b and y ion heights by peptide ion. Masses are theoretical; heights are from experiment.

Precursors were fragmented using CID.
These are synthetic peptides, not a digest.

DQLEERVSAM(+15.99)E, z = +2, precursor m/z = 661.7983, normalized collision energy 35
> 244.0928 : 14.0 "b2"
> 295.0958 : 31.0 "y2"
> 357.1768 : 8.0 "b3"
> 366.1329 : 25.0 "y3"
> 435.7194 : 2.0 "b7²⁺"
> 453.1650 : 28.0 "y4"
> 486.2195 : 10.0 "b4"
> 514.7540 : 3.0 "b9²⁺"
> 540.2555 : 5.0 "y9²⁺"
> 552.2334 : 16.0 "y5"
> 588.2717 : 100.0 "b10²⁺"
> 604.2848 : 5.0 "y10²⁺"
> 615.2620 : 6.0 "b5"
> 708.3345 : 11.0 "y6"
> 771.3632 : 16.0 "b6"
> 837.3771 : 25.0 "y7"
> 870.4316 : 54.0 "b7"
> 957.4636 : 54.0 "b8"
> 966.4197 : 25.0 "y8"
> 1028.5007 : 52.0 "b9"
> 1079.5038 : 25.0 "y9"
> 1175.5361 : 5.0 "b10"

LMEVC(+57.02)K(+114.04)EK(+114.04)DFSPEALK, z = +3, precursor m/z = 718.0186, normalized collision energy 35
> 245.1318 : 16.0 "b2"
> 260.1969 : 1.0 "y2"
> 331.2340 : 4.0 "y3"
> 374.1744 : 22.0 "b3"
> 453.7320 : 1.0 "y8²⁺"
> 460.2766 : 5.0 "y4"
> 473.2428 : 11.0 "b4"
> 502.7306 : 4.0 "b7²⁺"
> 557.3293 : 28.0 "y5"
> 574.8010 : 36.0 "y9²⁺"
> 623.7996 : 29.0 "b8²⁺"
> 633.2735 : 16.0 "b5"
> 639.3223 : 16.0 "y10²⁺"
> 644.3614 : 31.0 "y6"
> 681.3130 : 40.0 "b9²⁺"
> 754.8472 : 6.0 "b10²⁺"
> 760.3912 : 28.0 "y11²⁺"
> 791.4298 : 34.0 "y7"
> 798.3633 : 17.0 "b11²⁺"
> 840.4065 : 72.0 "y12²⁺"
> 846.8896 : 2.0 "b12²⁺"
> 875.4114 : 9.0 "b6"
> 889.9407 : 90.0 "y13²⁺"
> 906.4567 : 40.0 "y8"
> 911.4109 : 6.0 "b13²⁺"
> 946.9295 : 17.0 "b14²⁺"
> 954.4620 : 100.0 "y14²⁺"
> 1003.4715 : 10.0 "b15²⁺"
> 1004.4540 : 23.0 "b7"
> 1019.9822 : 35.0 "y15²⁺"
> 1148.5946 : 4.0 "y9"
> 1246.5918 : 2.0 "b8"
> 1277.6372 : 1.0 "y10"

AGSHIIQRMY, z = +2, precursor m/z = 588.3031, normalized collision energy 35
> 182.0812 : 10.0 "y1"
> 313.1216 : 4.0 "y2"
> 353.1568 : 14.0 "b4"
> 354.1954 : 4.0 "b7²⁺"
> 432.2459 : 48.0 "b8²⁺"
> 466.2408 : 44.0 "b5"
> 469.2228 : 20.0 "y3"
> 480.7578 : 48.0 "y7²⁺"
> 497.7662 : 100.0 "b9²⁺"
> 524.2739 : 14.0 "y8²⁺"
> 552.7845 : 10.0 "y9²⁺"
> 579.3250 : 90.0 "b6"
> 597.2814 : 26.0 "y4"
> 707.3835 : 12.0 "b7"
> 710.3654 : 76.0 "y5"
> 823.4495 : 34.0 "y6"
> 863.4846 : 6.0 "b8"
> 960.5084 : 2.0 "y7"
> 994.5251 : 8.0 "b9"

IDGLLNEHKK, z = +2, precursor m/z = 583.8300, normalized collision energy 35
> 229.1183 : 3.0 "b2"
> 275.2078 : 3.0 "y2"
> 286.1397 : 11.0 "b3"
> 384.7218 : 3.0 "y6²⁺"
> 399.2238 : 7.0 "b4"
> 412.2667 : 6.0 "y3"
> 441.2638 : 2.0 "y7²⁺"
> 469.7745 : 100.0 "y8²⁺"
> 510.7773 : 2.0 "b9²⁺"
> 512.3079 : 2.0 "b5"
> 527.2880 : 23.0 "y9²⁺"
> 541.3093 : 4.0 "y4"
> 655.3522 : 16.0 "y5"
> 755.3934 : 2.0 "b7"
> 768.4363 : 25.0 "y6"
> 881.5203 : 2.0 "y7"
> 892.4523 : 6.0 "b8"
> 938.5418 : 9.0 "y8"
> 1020.5472 : 13.0 "b9"
> 1053.5687 : 3.0 "y9"

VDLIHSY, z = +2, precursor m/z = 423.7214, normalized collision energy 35
> 182.0812 : 4.0 "y1"
> 215.1026 : 45.0 "b2"
> 269.1132 : 5.0 "y2"
> 316.6738 : 6.0 "y5²⁺"
> 328.1867 : 15.0 "b3"
> 406.1721 : 27.0 "y3"
> 441.2708 : 4.0 "b4"
> 519.2562 : 33.0 "y4"
> 578.3297 : 5.0 "b5"
> 632.3402 : 100.0 "y5"
> 665.3617 : 4.0 "b6"
> 747.3672 : 27.0 "y6"

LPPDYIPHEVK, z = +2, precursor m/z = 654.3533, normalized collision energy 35
> 211.1441 : 5.0 "b2"
> 246.1812 : 3.0 "y2"
> 423.2238 : 2.0 "b4"
> 549.2849 : 27.0 "y9²⁺"
> 581.3006 : 2.0 "b10²⁺"
> 586.2871 : 4.0 "b5"
> 597.8113 : 100.0 "y10²⁺"
> 609.3355 : 20.0 "y5"
> 699.3712 : 12.0 "b6"
> 722.4196 : 4.0 "y6"
> 885.4828 : 7.0 "y7"
> 933.4828 : 2.0 "b8"
> 1000.5098 : 2.0 "y8"
> 1062.5255 : 5.0 "b9"
> 1097.5626 : 59.0 "y9"
> 1161.5939 : 3.0 "b10"

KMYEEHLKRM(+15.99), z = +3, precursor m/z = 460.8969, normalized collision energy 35
> 282.1703 : 1.0 "y4²⁺"
> 322.1544 : 1.0 "y2"
> 350.6998 : 8.0 "y5²⁺"
> 409.6787 : 4.0 "b6²⁺"
> 415.2211 : 10.0 "y6²⁺"
> 479.7424 : 2.0 "y7²⁺"
> 530.2682 : 3.0 "b8²⁺"
> 552.2487 : 4.0 "b4"
> 561.2740 : 40.0 "y8²⁺"
> 563.3334 : 4.0 "y4"
> 608.3188 : 3.0 "b9²⁺"
> 626.7943 : 100.0 "y9²⁺"
> 681.2913 : 2.0 "b5"

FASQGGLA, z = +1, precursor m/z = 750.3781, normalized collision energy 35
> 306.1448 : 2.0 "b3"
> 317.1819 : 2.0 "y4"
> 434.2034 : 10.0 "b4"
> 445.2405 : 10.0 "y5"
> 491.2249 : 6.0 "b5"
> 532.2725 : 38.0 "y6"
> 548.2463 : 10.0 "b6"
> 603.3097 : 2.0 "y7"
> 661.3304 : 100.0 "b7"

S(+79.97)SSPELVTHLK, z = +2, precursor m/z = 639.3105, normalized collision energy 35
> 255.0377 : 10.0 "b2"
> 260.1969 : 5.0 "y2"
> 342.0697 : 7.0 "b3"
> 355.7316 : 4.0 "y6²⁺"
> 397.2558 : 9.0 "y3"
> 420.2529 : 1.0 "y7²⁺"
> 439.1225 : 1.0 "b4"
> 468.7793 : 100.0 "y8²⁺"
> 498.3035 : 57.0 "y4"
> 509.7157 : 2.0 "b9²⁺"
> 512.2953 : 43.0 "y9²⁺"
> 555.8113 : 40.0 "y10²⁺"
> 566.2578 : 13.0 "b10²⁺"
> 568.1650 : 5.0 "b5"
> 597.3719 : 26.0 "y5"
> 681.2491 : 3.0 "b6"
> 710.4559 : 15.0 "y6"
> 780.3175 : 3.0 "b7"
> 839.4985 : 3.0 "y7"
> 936.5513 : 76.0 "y8"
> 1018.4241 : 4.0 "b9"
> 1023.5833 : 1.0 "y9"
> 1131.5082 : 6.0 "b10"

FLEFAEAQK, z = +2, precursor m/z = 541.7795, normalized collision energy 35
> 261.1598 : 41.0 "b2"
> 275.1714 : 1.0 "y2"
> 346.2085 : 9.0 "y3"
> 390.2024 : 18.0 "b3"
> 411.7032 : 1.0 "y7²⁺"
> 468.2453 : 4.0 "y8²⁺"
> 475.2511 : 15.0 "y4"
> 546.2882 : 4.0 "y5"
> 608.3079 : 7.0 "b5"
> 693.3566 : 48.0 "y6"
> 737.3505 : 5.0 "b6"
> 808.3876 : 2.0 "b7"
> 822.3992 : 100.0 "y7"
> 935.4833 : 3.0 "y8"
> 936.4462 : 6.0 "b8"